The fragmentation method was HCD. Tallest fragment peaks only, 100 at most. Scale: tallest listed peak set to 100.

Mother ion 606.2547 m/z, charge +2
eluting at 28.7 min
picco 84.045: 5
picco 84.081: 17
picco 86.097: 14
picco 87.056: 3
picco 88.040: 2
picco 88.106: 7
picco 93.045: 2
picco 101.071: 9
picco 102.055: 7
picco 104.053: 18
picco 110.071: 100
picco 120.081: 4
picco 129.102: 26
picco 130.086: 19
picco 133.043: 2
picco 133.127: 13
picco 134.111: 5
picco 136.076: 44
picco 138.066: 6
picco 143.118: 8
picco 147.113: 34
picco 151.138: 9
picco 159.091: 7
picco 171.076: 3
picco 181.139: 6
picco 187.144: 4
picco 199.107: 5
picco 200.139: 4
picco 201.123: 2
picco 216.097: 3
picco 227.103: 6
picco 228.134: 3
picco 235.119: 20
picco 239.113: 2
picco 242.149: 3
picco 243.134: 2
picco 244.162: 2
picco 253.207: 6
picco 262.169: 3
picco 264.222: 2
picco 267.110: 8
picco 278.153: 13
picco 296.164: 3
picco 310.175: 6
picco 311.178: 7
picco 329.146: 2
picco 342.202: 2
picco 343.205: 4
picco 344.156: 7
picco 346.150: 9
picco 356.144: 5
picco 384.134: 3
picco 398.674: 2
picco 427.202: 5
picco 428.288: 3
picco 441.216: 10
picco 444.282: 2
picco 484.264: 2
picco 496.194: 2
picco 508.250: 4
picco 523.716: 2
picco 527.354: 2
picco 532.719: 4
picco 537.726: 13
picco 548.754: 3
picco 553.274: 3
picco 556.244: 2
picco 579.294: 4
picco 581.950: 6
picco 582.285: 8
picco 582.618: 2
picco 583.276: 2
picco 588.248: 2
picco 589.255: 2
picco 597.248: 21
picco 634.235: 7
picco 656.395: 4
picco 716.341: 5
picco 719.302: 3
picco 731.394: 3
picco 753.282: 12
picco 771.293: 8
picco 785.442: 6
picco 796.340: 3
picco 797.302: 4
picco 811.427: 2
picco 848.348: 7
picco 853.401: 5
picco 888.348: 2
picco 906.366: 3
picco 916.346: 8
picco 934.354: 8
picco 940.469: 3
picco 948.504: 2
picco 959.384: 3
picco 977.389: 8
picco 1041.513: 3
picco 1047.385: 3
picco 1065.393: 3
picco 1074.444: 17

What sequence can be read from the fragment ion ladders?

The precursor at m/z 606.2547, charge 2+, has a neutral mass of 1210.495 Da.

We read the y series from the C-terminus, starting from water plus a proton (19.018):
y1 147.113: +128.095 = K
y2 278.153: +131.040 = M
y3 441.216: +163.063 = Y
y4 556.244: +115.028 = D
y5 719.302: +163.058 = Y
y6 848.348: +129.046 = E
y7 977.389: +129.041 = E
y8 1074.444: +97.055 = P
What is left from the last y ion to MH+: 137.06 = H

b series, read from the N-terminus, starting from a proton (1.007):
b2 235.119: +234.112 = tentatively A + Y, or F + S, or H + P, order unknown
b? 771.293: +536.174 = a gap (residues unknown)
b? 934.354: +163.061 = Y
b? 1065.393: +131.039 = M
Whole peptide (MH+, less water) minus the last b ion: 128.10 = K

The peptide matched here is HPEEYDYMK; its mass is calculated as 1210.496 Da.

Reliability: 0.99
What each peak is: 147.113 -> y1, 278.153 -> y2, 441.216 -> y3, 556.244 -> y4, 719.302 -> y5, 848.348 -> y6, 977.389 -> y7, 1074.444 -> y8, 537.726 -> y8(2+), 235.119 -> b2, 771.293 -> b6, 934.354 -> b7, 1065.393 -> b8, 129.102 -> y1-H2O, 130.086 -> y1-NH3, 959.384 -> y7-H2O, 346.150 -> b3-H2O, 753.282 -> b6-H2O, 916.346 -> b7-H2O, 1047.385 -> b8-H2O, 906.366 -> a7, 597.248 -> precursor-H2O(2+), 199.107 -> internal-PE-CO, 227.103 -> internal-PE, 356.144 -> internal-PEE, 634.235 -> internal-PEEYD, 797.302 -> internal-PEEYDY, 84.045 -> immonium E-H2O, 84.081 -> immonium K-NH3, 88.040 -> immonium D, 102.055 -> immonium E, 104.053 -> immonium M, 110.071 -> immonium H, 136.076 -> immonium Y